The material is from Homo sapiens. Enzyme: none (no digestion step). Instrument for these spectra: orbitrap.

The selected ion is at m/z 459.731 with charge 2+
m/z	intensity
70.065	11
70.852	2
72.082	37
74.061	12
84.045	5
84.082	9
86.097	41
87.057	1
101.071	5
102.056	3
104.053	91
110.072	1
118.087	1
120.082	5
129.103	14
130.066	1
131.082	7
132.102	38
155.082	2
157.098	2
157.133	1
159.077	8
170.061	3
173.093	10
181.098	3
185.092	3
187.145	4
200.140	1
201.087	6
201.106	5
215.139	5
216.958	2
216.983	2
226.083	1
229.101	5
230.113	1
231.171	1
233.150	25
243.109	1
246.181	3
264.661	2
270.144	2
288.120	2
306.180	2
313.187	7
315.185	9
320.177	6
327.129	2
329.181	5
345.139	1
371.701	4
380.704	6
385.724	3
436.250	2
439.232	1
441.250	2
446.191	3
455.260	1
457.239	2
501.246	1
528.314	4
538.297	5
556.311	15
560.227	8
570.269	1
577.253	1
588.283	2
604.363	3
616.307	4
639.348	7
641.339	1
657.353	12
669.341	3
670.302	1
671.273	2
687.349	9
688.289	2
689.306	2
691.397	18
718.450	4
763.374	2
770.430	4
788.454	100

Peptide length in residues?
Peptide length = 9 residues.

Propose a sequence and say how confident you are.
SAADTNQVL (very high, 99%)

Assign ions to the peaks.
72.082 = imm. V | 74.061 = imm. T | 84.045 = imm. Q-17 | 86.097 = imm. L/I | 87.057 = imm. N | 101.071 = imm. Q | 131.082 = a2 | 132.102 = y1 | 159.077 = b2 | 230.113 = b3 | 231.171 = y2 | 288.120 = int ADT | 327.129 = b4-18 | 345.139 = b4 | 446.191 = b5 | 455.260 = y4-18 | 556.311 = y5-18 | 560.227 = b6 | 671.273 = b7-17 | 688.289 = b7

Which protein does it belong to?
Activity-dependent neuroprotector homeobox protein 2 (ADNP2, Q6IQ32), residues 679 to 687.